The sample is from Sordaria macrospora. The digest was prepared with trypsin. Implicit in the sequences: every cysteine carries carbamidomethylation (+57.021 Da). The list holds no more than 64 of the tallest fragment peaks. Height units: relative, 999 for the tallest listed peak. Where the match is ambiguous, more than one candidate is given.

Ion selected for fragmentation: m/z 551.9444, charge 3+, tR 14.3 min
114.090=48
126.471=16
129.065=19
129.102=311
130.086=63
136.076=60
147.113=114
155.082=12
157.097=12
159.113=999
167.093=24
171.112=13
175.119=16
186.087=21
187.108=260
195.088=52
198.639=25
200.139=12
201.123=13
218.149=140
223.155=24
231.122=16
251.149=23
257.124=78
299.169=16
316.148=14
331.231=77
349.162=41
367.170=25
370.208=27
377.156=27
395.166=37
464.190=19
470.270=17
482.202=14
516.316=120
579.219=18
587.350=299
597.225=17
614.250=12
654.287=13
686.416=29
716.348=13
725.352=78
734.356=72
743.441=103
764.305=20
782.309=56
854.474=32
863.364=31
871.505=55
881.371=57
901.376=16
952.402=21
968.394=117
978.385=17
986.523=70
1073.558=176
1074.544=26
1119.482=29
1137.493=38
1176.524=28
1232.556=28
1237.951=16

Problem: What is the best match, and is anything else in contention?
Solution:
#1 SVEAGHSDQGVAGQIAK, 99%

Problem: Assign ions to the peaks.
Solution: {"147.113": "y(1)", "218.149": "y(2)", "331.231": "y(3)", "516.316": "y(5)", "587.350": "y(6)", "686.416": "y(7)", "743.441": "y(8)", "871.505": "y(9)", "986.523": "y(10)", "1073.558": "y(11)", "734.356": "y(15)++", "187.108": "b(2)", "316.148": "b(3)", "968.394": "b(10)", "129.102": "y(1)-H2O", "130.086": "y(1)-NH3", "200.139": "y(2)-H2O", "201.123": "y(2)-NH3", "854.474": "y(9)-NH3", "725.352": "y(15)-H2O++", "159.113": "a(2)", "129.065": "internal AG", "157.097": "internal GV", "167.093": "internal GH-CO", "171.112": "internal VA", "186.087": "internal QG", "195.088": "internal GH", "257.124": "internal AGQ", "299.169": "internal GQI", "370.208": "internal AGQI", "395.166": "internal EAGH"}